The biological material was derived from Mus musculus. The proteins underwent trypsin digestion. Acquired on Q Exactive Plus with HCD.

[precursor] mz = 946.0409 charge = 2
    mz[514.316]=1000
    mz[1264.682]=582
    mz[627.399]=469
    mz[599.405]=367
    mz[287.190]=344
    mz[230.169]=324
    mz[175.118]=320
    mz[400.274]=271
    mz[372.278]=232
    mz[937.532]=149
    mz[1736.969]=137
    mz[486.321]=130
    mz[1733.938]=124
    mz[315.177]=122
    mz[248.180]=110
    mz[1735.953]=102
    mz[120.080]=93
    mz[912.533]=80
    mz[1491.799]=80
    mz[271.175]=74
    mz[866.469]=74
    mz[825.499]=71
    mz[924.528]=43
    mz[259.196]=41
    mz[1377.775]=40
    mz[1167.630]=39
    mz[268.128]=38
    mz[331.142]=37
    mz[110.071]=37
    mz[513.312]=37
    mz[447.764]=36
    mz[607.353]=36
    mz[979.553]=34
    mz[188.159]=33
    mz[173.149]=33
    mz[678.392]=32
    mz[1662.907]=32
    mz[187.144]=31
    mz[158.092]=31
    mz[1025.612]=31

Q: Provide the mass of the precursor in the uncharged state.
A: The value is 1890.067 Da, the product of (m/z − 1.00728) and 2.

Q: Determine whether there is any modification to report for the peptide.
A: Yes. Present: a TMT 6/10/11-plex tag on the N-terminus.

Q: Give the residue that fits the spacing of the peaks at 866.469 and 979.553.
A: Measured gap 113.084 versus residue mass 113.084: a match to leucine or isoleucine (L/I).

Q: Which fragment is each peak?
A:
175.118	y1 +R
607.353	y5
678.392	y6 +A
866.469	y8 +TS
979.553	y9 +I
1167.630	y11 +TS
1264.682	y12 +P
1377.775	y13 +L
1491.799	y14 +N
287.190	b1 +[TMT6plex]-G
400.274	b2 +L
514.316	b3 +N
627.399	b4 +L
825.499	b6 +PT
912.533	b7 +S
1025.612	b8 +I
158.092	y1-17
271.175	y2-17
259.196	a1
372.278	a2
486.321	a3
599.405	a4
937.532	p-17(2+)
120.080	imm(F)
230.169	intact tag

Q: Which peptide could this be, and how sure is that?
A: [TMT6plex]-GLNLPTSITSAAFTLR
Confidence: near certain
Lower-ranked matches: none in contention

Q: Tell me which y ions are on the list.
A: y1, y5, y6, y8, y9, y11, y12, y13 and y14.

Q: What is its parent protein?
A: AT-rich interactive domain-containing protein 3A (Arid3a, Q62431), residues 305 to 320 (other genes whose proteins hold it: 1).

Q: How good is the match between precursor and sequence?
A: Theoretical m/z = 946.0462, thus error = -5.6 ppm.

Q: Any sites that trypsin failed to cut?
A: No missed sites.